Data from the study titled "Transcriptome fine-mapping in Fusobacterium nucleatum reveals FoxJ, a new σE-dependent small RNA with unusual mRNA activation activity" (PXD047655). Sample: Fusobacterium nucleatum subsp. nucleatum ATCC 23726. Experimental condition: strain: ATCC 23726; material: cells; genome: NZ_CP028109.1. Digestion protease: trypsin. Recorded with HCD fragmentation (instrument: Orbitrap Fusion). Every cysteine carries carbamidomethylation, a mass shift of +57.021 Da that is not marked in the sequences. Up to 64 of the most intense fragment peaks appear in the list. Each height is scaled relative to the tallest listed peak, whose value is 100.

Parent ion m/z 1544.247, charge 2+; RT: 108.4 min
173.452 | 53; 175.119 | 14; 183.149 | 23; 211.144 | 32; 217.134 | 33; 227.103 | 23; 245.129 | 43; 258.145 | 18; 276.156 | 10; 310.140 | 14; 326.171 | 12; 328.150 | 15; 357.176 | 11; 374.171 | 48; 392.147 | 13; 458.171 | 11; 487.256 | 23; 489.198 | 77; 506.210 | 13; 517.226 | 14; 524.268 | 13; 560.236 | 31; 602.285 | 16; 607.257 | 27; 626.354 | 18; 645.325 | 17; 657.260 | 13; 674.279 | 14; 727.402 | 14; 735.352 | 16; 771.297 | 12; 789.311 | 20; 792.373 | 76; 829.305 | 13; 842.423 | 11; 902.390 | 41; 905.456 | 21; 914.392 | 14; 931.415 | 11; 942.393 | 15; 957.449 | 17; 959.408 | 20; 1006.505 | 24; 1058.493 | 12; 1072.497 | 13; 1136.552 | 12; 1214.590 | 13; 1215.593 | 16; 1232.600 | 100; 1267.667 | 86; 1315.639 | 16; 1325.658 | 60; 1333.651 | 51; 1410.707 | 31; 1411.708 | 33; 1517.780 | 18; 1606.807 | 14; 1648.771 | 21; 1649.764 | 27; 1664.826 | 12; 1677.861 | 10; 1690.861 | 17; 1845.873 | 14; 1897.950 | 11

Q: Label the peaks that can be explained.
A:
- y2, 276.156
- y4, 506.210
- y5, 607.257
- y6, 735.352
- y7, 792.373
- y8, 905.456
- y9, 1006.505
- y11, 1232.600
- y12, 1333.651
- y14, 1517.780
- y15, 1664.826
- b2, 211.144
- b4, 487.256
- b5, 602.285
- b8, 902.390
- b9, 959.408
- b10, 1072.497
- y2-18, 258.145
- y11-18, 1214.590
- y12-18, 1315.639
- b9-17, 942.393
- a2, 183.149
- a9, 931.415
- int(TPE-18), 310.140
- int(TPE), 328.150
- int(PFE), 374.171
- int(FED), 392.147
- int(PFED), 489.198
- int(PFEDA), 560.236
- int(PETLGK), 626.354
- int(PFEDAN), 674.279
- y11-18+i, 1215.593

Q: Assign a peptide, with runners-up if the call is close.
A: LPFEDANDGISYTFAITPETLGKTDDEK
ID confidence: 99%

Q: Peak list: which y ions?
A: y2, y4, y5, y6, y7, y8, y9, y11, y12, y14 and y15.

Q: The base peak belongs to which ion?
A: m/z 1232.600 is labelled y11, which refers to the last 11 residues (PETLGKTDDEK), charge 1+.